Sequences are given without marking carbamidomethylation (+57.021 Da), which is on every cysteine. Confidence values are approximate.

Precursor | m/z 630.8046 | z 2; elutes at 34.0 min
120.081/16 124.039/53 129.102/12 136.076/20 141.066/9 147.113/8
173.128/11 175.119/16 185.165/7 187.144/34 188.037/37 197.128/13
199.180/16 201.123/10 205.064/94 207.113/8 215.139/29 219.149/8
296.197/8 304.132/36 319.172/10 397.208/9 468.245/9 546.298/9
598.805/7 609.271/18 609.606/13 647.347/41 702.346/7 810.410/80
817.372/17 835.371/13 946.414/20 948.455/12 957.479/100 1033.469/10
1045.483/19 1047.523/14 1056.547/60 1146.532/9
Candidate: GM(+15.99)VFYTNLGSR (confidence 99%)
Theoretical neutral mass: 1259.5969 Da
Share of listed intensity explained: 54%
Precursor neutral mass: 1259.595 Da
Fragment assignments: 957.48 (y8), 205.06 (b2), 810.41 (y7), 1056.55 (y9), 647.35 (y6), 304.13 (b3), 136.08 (Y immonium), 120.08 (F immonium), 175.12 (y1), 319.17 (y3), 546.30 (y5), 141.07 (b2-CH4SO), 598.81 (prec-CH4SO^2+)

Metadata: Enzyme used for proteolysis: trypsin. The instrument was Orbitrap Exploris 480, and the fragmentation method was HCD.